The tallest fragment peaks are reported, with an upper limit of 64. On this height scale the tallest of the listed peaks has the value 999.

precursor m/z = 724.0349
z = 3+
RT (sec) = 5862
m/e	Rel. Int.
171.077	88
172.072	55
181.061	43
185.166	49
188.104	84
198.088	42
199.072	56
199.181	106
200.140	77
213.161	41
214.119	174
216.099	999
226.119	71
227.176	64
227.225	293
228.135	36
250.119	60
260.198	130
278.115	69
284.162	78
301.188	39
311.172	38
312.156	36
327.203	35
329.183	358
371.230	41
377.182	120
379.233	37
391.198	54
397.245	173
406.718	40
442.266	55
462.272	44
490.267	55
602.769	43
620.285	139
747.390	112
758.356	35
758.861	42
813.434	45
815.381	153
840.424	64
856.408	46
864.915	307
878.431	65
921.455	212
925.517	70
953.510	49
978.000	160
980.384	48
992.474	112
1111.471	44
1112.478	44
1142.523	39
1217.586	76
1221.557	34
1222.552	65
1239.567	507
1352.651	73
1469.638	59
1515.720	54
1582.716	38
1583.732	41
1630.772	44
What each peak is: -
Suggested sequence: no confident match
Neutral mass: 2169.083 Da

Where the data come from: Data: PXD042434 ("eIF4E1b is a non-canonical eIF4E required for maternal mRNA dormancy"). Sample origin: Danio rerio. Digestion of the proteins employed trypsin. Fragmentation was carried out by HCD.